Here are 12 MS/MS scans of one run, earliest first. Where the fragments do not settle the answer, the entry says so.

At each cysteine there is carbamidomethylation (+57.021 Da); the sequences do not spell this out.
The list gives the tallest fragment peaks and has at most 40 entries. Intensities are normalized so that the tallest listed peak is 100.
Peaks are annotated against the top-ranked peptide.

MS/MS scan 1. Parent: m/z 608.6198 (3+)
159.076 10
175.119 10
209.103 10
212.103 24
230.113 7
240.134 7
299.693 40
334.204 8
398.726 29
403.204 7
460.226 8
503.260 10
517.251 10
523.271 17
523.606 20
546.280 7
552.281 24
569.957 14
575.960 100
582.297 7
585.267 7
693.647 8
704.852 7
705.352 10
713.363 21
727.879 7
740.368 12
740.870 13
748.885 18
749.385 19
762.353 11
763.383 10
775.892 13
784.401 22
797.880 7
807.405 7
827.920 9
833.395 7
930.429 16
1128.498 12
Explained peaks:
175.119	y1 +R
403.204	y5
460.226	y6 +G
517.251	y7 +G
398.726	b6-H2O(2+)
575.960	prec-H3PO4(3+)
Peptide call: WRFPARPGT[Phospho]TGGGGGGGR (prob. 30%); WRFPARPGTT[Phospho]GGGGGGGR (prob. 30%)

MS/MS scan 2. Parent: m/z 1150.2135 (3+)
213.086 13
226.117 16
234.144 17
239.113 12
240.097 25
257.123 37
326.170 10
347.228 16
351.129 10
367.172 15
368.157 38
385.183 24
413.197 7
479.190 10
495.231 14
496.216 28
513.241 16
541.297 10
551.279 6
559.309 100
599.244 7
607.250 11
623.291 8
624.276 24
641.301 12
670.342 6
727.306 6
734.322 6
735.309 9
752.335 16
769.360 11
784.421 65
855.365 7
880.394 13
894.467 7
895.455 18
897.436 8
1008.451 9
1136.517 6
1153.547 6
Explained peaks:
234.144	y2 +SK
347.228	y3 +L
559.309	y5 +PD
784.421	y7 +PQ
541.297	y5-H2O
670.342	y6-NH3
894.467	y8-H2O
895.455	y8-NH3
599.244	b7-NH3
727.306	b8-NH3
855.365	b9-NH3
326.170	internal PDL
385.183	internal QQQ
513.241	internal QQQQ
551.279	internal PQPDL
Peptide call: GSASNAQQQQQQQQQQQQQQQQQPQPDLSK (prob. 60%)

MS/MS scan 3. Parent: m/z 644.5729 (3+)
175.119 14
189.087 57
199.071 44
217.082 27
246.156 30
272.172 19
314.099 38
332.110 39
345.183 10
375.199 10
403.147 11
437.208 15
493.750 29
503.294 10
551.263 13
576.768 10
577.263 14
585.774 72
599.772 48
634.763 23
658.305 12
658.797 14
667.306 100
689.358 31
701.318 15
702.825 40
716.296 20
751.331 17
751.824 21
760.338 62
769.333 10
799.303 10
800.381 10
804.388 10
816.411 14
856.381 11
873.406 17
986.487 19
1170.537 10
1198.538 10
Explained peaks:
175.119	y1 +R
246.156	y2 +A
375.199	y3 +E
503.294	y4 +K
689.358	y6 +GE
345.183	y6(2+)
804.388	y7 +D
217.082	b2 +DT
332.110	b3 +D
403.147	b4 +A
873.406	y8-H3PO4
437.208	y8-H3PO4(2+)
986.487	y9-H3PO4
493.750	y9-H3PO4(2+)
551.263	y10-H3PO4(2+)
634.763	y11-H3PO4(2+)
716.296	y12-H3PO4(2+)
199.071	b2-H2O
314.099	b3-H2O
189.087	a2
Peptide call: DTDAYS[Phospho]DLS[Phospho]DGEKEAR (prob. 98%)

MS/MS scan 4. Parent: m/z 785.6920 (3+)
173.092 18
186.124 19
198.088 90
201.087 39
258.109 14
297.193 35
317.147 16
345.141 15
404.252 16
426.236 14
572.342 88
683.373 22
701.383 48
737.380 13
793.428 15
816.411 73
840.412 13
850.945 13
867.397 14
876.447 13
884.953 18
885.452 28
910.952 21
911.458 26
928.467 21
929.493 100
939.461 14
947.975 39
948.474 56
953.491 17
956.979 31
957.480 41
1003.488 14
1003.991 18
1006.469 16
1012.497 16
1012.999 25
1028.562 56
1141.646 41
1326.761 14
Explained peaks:
404.252	y3 +KEK
572.342	y5 +PA
701.383	y6 +E
816.411	y7 +D
929.493	y8 +I
1028.562	y9 +V
1141.646	y10 +L
1326.761	y12 +GK
345.141	b4
683.373	y6-H2O
884.953	y16-H3PO4(2+)
928.467	y17-H3PO4(2+)
956.979	y18-H3PO4(2+)
198.088	b3-H2O
317.147	a4
173.092	internal AE-CO
186.124	internal GK
201.087	internal AE
258.109	internal AEG
297.193	internal PAK
426.236	internal EPAK
885.452	y16-H3PO4(2+) iso1
957.480	y18-H3PO4(2+) iso1
Peptide call: GSAEGSS[Phospho]DEEGKLVIDEPAKEK (prob. 90%); GSAEGS[Phospho]SDEEGKLVIDEPAKEK (prob. 5%)

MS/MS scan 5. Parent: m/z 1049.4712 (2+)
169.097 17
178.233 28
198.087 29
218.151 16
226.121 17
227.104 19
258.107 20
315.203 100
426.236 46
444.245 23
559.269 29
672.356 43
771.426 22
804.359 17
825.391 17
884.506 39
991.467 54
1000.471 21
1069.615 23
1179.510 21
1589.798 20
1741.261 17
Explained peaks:
218.151	y2 +AK
315.203	y3 +P
444.245	y4 +E
559.269	y5 +D
672.356	y6 +I
771.426	y7 +V
884.506	y8 +L
1069.615	y10 +GK
426.236	y4-H2O
198.087	b3-H2O
1000.471	prec-H3PO4(2+)
169.097	internal PA
227.104	internal EP
258.107	internal AEG
Peptide call: GSAEGSS[Phospho]DEEGKLVIDEPAK (prob. 40%); GSAEGS[Phospho]SDEEGKLVIDEPAK (prob. 25%); GS[Phospho]AEGSSDEEGKLVIDEPAK (prob. 25%)

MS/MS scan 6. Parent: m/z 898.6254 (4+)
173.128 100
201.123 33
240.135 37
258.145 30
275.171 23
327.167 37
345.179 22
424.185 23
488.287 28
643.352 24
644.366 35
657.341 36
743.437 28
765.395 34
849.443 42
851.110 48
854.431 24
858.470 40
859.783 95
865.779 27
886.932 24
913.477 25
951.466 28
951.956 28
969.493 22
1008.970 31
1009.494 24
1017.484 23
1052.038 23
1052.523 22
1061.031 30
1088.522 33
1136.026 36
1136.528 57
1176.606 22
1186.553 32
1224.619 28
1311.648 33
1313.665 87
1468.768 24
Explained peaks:
644.366	y5
1017.484	y8 +EED
1088.522	y9 +A
1313.665	y11 +PK
657.341	y11(2+)
886.932	y15(2+)
951.466	y16(2+) +E
1008.970	y17(2+) +D
240.135	b2 +[Gln->pyro-Glu]-QK
1136.026	y20-H3PO4(2+)
1186.553	y21-H3PO4(2+)
424.185	b4-H3PO4
258.145	internal GVT
1136.528	y20-H3PO4(2+) iso1
Peptide call: [Gln->pyro-Glu]-QKS[Phospho]DAEEDGVTGS[Phospho]QDEEDSKPKAEEDEILNR (prob. 75%); [Gln->pyro-Glu]-QKS[Phospho]DAEEDGVT[Phospho]GSQDEEDSKPKAEEDEILNR (prob. 5%); [Gln->pyro-Glu]-QKSDAEEDGVT[Phospho]GS[Phospho]QDEEDSKPKAEEDEILNR (prob. 5%)

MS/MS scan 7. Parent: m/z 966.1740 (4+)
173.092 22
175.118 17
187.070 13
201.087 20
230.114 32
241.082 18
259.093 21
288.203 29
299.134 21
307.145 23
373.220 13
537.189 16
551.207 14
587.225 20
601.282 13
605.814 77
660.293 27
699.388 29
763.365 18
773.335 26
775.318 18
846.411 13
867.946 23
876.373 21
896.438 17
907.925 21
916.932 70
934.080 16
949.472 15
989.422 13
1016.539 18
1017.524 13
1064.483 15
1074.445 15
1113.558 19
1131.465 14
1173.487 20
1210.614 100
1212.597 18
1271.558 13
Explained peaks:
307.145	y2 +CK
551.207	y4 +DE
763.365	y6 +VI
949.472	y8 +SV
230.114	b2 +TQ
299.134	b3-H3PO4
775.318	b12-H2O(2+)
Peptide call: TQS[Phospho]IYDDKNHRESNSNQCVYAAHNSVVIDECK (prob. 25%); TQSIY[Phospho]DDKNHRESNSNQCVYAAHNSVVIDECK (prob. 5%); TQSIYDDKNHRESNSNQCVY[Phospho]AAHNSVVIDECK (prob. 5%); TQSIYDDKNHRESNS[Phospho]NQCVYAAHNSVVIDECK (prob. 5%)

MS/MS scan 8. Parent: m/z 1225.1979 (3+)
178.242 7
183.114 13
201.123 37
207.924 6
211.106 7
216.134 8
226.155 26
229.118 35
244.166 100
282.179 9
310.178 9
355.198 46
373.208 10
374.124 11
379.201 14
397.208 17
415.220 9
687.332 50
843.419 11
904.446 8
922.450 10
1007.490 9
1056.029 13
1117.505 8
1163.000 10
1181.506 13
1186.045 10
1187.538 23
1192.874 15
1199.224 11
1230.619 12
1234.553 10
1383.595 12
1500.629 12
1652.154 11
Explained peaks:
244.166	y2 +PK
373.208	y3 +E
229.118	b2 +EV
415.220	b4 +VS
226.155	y2-H2O
355.198	y3-H2O
211.106	b2-H2O
310.178	b3-H2O
397.208	b4-H2O
904.446	b8-H3PO4
201.123	a2
282.179	internal PLA
Peptide call: EVVSYS[Phospho]KETQTPLATHQSEEDEEDEEMVEPK (prob. 25%); EVVSYSKETQT[Phospho]PLATHQSEEDEEDEEMVEPK (prob. 15%); EVVSYSKETQTPLATHQS[Phospho]EEDEEDEEMVEPK (prob. 10%)

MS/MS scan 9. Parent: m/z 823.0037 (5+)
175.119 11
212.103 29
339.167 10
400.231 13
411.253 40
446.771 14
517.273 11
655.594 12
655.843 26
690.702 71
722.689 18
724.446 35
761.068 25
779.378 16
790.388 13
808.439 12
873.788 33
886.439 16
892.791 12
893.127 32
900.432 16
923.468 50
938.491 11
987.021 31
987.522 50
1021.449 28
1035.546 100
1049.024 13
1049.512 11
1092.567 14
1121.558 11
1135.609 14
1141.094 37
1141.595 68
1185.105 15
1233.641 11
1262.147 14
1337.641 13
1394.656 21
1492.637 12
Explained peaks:
175.119	y1 +R
400.231	y3 +PQ
724.446	y6 +PKV
411.253	y7(2+) +P
446.771	y8(2+) +A
1135.609	y10 +NE
938.491	y16(2+)
987.021	y17(2+) +P
1035.546	y18(2+) +P
690.702	y18(3+)
1092.567	y19(2+) +N
1141.094	y20(2+) +P
761.068	y20(3+)
873.788	y24(3+)
892.791	y25(3+) +G
1021.449	b9
1492.637	b14
808.439	b8-H3PO4
923.468	b9-H3PO4
1121.558	b11-H3PO4
1337.641	b13-H3PO4
1394.656	b14-H3PO4
212.103	internal PN
339.167	internal PGPS
893.127	y25(3+) iso1
987.522	y17(2+) iso1
1141.595	y20(2+) iso1
Peptide call: GAVIRQNS[Phospho]DPTSEGPGPSPNPPSWVRPDNEAPPKVPQR (prob. 90%)

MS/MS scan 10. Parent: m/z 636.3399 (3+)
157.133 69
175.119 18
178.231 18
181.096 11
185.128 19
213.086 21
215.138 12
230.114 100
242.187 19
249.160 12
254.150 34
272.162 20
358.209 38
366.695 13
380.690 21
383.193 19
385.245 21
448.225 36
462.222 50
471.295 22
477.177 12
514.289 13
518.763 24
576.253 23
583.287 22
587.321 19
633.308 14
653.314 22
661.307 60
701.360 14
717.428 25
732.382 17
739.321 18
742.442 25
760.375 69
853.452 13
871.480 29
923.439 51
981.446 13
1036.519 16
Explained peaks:
923.439	y7
462.222	y7(2+)
1036.519	y8 +L
518.763	y8(2+)
871.480	b9
583.287	b11(2+) +LT[Phospho]
Peptide call: SAMRAVAALLT[Phospho]NPEVRK (prob. 60%)

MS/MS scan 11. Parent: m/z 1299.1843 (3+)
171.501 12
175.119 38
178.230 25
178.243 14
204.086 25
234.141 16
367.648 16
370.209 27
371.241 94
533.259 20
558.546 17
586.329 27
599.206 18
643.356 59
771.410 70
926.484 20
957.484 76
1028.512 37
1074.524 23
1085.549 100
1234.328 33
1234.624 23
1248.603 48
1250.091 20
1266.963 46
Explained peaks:
175.119	y1 +R
371.241	y3 +PV
586.329	y5 +SQ
643.356	y6 +G
771.410	y7 +Q
957.484	y8 +W
1028.512	y9 +A
1085.549	y10 +G
1248.603	y11 +Y
370.209	b3 +IQQ
Peptide call: IQQFDDEEEEEEEGQGSAES[Phospho]DGEYGAWQGSQPVR (prob. 75%); IQQFDDEEEEEEEGQGS[Phospho]AESDGEYGAWQGSQPVR (prob. 15%)

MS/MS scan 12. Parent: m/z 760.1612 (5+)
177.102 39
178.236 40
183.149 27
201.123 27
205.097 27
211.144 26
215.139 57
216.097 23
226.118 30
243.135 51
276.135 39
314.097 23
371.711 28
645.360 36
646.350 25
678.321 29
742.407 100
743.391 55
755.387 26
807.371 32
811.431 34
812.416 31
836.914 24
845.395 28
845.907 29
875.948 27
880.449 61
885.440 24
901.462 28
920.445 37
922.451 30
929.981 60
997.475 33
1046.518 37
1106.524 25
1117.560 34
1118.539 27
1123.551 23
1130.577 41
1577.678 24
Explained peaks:
645.360	y6
742.407	y7 +P
371.711	y7(2+)
997.475	y27(3+)
243.135	b2 +IE
807.371	b7
920.445	b8 +I
1130.577	b10 +PL
845.395	b15(2+)
811.431	y8-H3PO4
215.139	a2
Peptide call: IEDSQPHIPLIDDTDLEEDAALKQNSS[Phospho]PPSSLNK (prob. 55%)

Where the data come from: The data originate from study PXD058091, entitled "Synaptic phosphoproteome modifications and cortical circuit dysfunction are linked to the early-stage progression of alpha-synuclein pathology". The sample material stems from Mus musculus. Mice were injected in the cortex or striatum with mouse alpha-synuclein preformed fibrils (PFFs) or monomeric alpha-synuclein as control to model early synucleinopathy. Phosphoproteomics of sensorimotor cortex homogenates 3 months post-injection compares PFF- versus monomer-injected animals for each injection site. Conditions of this sample: strain: C57; material: sensorimotor cortex homogenate; treatment: alpha-synuclein preformed fibrils; time: 3 months post-injection; extract: phosphopeptide enrichment (PolyMAC). Digestion of the proteins employed trypsin. Measured on Orbitrap Fusion Lumos (HCD).